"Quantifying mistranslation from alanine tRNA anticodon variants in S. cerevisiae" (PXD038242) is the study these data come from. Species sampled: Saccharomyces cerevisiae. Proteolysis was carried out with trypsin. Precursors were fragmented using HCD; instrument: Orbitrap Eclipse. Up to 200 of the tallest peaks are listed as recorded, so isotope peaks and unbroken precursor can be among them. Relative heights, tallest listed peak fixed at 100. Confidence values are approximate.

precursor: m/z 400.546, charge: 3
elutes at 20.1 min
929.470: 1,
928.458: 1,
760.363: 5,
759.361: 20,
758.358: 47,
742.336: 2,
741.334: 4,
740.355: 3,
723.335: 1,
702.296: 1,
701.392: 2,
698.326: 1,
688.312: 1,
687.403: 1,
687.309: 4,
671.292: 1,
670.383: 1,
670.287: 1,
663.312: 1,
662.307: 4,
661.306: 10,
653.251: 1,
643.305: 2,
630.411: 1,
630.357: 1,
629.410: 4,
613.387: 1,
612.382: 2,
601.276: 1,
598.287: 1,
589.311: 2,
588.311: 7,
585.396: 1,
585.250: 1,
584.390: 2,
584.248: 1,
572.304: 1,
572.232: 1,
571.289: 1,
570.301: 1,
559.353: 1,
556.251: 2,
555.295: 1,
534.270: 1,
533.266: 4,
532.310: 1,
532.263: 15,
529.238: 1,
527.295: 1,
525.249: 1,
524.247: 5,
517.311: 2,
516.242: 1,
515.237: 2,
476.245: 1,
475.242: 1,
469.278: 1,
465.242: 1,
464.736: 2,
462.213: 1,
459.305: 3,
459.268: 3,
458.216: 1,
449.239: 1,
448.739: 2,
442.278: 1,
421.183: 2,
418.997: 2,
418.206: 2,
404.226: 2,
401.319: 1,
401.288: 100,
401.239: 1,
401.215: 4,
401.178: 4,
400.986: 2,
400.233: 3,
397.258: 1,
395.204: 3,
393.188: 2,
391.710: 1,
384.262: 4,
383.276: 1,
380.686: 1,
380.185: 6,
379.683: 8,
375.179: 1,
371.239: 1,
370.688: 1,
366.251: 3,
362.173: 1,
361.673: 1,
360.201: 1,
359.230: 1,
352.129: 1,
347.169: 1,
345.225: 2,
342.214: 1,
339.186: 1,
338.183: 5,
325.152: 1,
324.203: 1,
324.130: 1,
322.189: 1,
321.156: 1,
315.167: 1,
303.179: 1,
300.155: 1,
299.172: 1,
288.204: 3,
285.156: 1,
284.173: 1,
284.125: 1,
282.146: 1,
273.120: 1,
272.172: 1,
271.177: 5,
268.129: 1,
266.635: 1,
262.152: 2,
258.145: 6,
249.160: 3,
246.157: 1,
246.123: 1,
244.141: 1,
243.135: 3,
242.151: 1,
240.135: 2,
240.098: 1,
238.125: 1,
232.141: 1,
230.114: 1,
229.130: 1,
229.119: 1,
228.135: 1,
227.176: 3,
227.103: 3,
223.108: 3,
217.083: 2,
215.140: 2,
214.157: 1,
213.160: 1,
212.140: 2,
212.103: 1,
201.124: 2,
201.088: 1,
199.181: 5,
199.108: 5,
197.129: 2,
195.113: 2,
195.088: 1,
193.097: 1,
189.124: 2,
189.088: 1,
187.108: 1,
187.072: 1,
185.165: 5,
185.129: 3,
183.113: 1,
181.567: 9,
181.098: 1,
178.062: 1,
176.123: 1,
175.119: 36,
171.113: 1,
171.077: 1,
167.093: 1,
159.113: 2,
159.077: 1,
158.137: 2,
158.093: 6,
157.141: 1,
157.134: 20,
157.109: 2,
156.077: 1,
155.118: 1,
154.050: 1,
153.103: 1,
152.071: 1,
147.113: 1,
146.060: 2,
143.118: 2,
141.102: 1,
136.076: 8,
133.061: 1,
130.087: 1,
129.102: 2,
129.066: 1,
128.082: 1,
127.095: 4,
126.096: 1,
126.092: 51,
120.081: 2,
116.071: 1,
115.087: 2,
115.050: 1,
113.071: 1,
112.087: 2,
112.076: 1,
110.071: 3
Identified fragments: 175.119: y_1, 338.183: y_2, 475.242: y_3, 238.125: y_3++, 532.263: y_4, 266.635: y_4++, 661.306: y_5, 758.358: y_6, 379.683: y_6++, 928.458: y_7, 464.736: y_7++, 185.129: b_2, 157.109: y_1-H2O, 158.093: y_1-NH3, 321.156: y_2-NH3, 458.216: y_3-NH3, 515.237: y_4-NH3, 740.355: y_6-H2O, 741.334: y_6-NH3, 157.134: a_2, 159.077: int(EG-CO), 167.093: int(GH-CO), 183.113: int(LS-H2O), 187.072: int(EG), 195.088: int(GH), 199.108: int(PE-CO), 201.124: int(LS), 227.103: int(PE), 240.135: int(SK(+42.01)-H2O), 258.145: int(SK(+42.01)), 284.125: int(PEG), 324.130: int(EGH), 421.183: int(PEGH), 584.248: int(PEGHY), 110.071: imm. H, 112.087: imm. R-NH3, 126.092: imm. K(ac)-NH3, 136.076: imm. Y, 143.118: imm. K(ac), 127.095: imm. K(ac)-NH3 iso1, 158.137: a_2 iso1, 176.123: y_1 iso1, 339.186: y_2 iso1, 380.185: y_6++ iso1, 380.686: y_6++ iso2, 465.242: y_7++ iso1, 476.245: y_3 iso1, 516.242: y_4-NH3 iso1, 533.266: y_4 iso1, 534.270: y_4 iso2, 585.250: int(PEGHY) iso1, 662.307: y_5 iso1, 663.312: y_5 iso2, 742.336: y_6-NH3 iso1, 759.361: y_6 iso1, 760.363: y_6 iso2, 929.470: y_7 iso1
Call: ALSK(+42.01)PEGHYR (0.99)
Formula: C53H82N16O16 | Intensity explained: 50% | Taxon: Saccharomyces cerevisiae